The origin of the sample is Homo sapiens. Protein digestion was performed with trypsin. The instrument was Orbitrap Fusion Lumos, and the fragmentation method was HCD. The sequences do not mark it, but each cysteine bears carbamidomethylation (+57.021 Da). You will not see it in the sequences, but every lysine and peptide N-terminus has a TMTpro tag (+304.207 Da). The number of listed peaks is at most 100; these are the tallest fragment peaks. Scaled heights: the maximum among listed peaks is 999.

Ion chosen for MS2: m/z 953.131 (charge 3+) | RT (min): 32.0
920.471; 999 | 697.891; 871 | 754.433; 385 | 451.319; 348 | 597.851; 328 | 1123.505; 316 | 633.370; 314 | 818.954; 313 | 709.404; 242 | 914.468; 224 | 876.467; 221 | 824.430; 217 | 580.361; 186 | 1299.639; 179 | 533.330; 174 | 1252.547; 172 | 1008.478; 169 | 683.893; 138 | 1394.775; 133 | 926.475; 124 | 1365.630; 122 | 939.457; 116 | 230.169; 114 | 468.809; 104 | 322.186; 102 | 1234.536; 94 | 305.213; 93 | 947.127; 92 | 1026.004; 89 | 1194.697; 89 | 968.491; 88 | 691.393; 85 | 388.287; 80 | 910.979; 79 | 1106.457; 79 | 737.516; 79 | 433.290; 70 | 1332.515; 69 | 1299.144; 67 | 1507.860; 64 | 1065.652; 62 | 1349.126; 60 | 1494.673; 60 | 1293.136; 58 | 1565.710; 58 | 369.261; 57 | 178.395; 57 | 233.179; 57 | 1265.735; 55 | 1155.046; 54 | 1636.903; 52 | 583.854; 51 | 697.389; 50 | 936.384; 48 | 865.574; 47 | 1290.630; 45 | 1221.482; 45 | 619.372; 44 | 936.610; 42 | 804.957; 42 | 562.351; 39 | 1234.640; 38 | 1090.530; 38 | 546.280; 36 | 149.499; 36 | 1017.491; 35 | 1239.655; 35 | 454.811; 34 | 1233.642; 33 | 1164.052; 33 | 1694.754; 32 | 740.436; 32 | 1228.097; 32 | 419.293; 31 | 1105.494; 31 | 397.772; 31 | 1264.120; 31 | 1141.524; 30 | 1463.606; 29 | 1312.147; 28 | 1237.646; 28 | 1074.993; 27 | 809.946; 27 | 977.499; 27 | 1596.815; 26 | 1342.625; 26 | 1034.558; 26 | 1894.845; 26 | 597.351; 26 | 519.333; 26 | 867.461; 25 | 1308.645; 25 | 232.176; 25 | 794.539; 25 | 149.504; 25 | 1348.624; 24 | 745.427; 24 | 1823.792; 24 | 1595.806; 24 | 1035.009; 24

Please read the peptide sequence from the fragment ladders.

Precursor m/z 953.131 at 3+ works out to 2856.371 Da neutral mass.

y series, read from the C-terminus, starting from water plus a proton (19.018):
y1 451.319: +432.301 = K(+304.21)
y2 580.361: +129.042 = E
y3 709.404: +129.043 = E
y4 824.430: +115.026 = D
y5 939.457: +115.027 = D
y6 1106.457: +167.000 = S(+79.97)
y7 1221.482: +115.025 = D
y9 1463.606: +242.124 = a gap (could be E + L/I, in either order)
End of the y ladder to MH+: 1393.77 = residues not identified by this step

We read the b series from the N-terminus, starting from a proton (1.007):
b1 737.516: +736.509 = K(+304.21) with the terminal +304.21
b2 794.539: +57.023 = G
b3 865.574: +71.035 = A
b4 936.610: +71.036 = A
b5 1065.652: +129.042 = E
b6 1194.697: +129.045 = E
b7 1265.735: +71.038 = A
b8 1394.775: +129.040 = E
b9 1507.860: +113.085 = L/I
b10 1636.903: +129.043 = E

KGAAEEAELEDS(ph)DDEEK is the matched peptide, and its calculated mass is 2856.374 Da. The ladders do not distinguish L from I.

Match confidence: 0.99
Fragment annotation: 305.213: whole tag; 369.261: b(1)++; 397.772: b(2)++; 433.290: b(3)++; 451.319: y(1); 468.809: b(4)++; 533.330: b(5)++; 562.351: y(2)-H2O; 580.361: y(2); 597.851: b(6)++; 633.370: b(7)++; 691.393: y(3)-H2O; 697.891: b(8)++; 709.404: y(3); 737.516: b(1); 745.427: b(9)-H2O++; 754.433: b(9)++; 794.539: b(2); 809.946: b(10)-H2O++; 818.954: b(10)++; 824.430: y(4); 865.574: b(3); 867.461: b(11)-H2O++; 876.467: b(11)++; 910.979: b(12)-H3PO4++; 920.471: precursor-H3PO4+++; 936.610: b(4); 939.457: y(5); 947.127: precursor-H2O+++; 968.491: b(13)-H3PO4++; 1008.478: y(6)-H3PO4; 1026.004: b(14)-H3PO4++; 1065.652: b(5); 1074.993: b(14)++; 1090.530: b(15)-H3PO4++; 1106.457: y(6); 1123.505: y(7)-H3PO4; 1155.046: b(16)-H3PO4++; 1194.697: b(6); 1221.482: y(7); 1252.547: y(8)-H3PO4; 1265.735: b(7); 1332.515: y(8)-H2O; 1365.630: y(9)-H3PO4; 1394.775: b(8); 1463.606: y(9); 1494.673: y(10)-H3PO4; 1507.860: b(9); 1565.710: y(11)-H3PO4; 1636.903: b(10); 1694.754: y(12)-H3PO4; 1823.792: y(13)-H3PO4; 1894.845: y(14)-H3PO4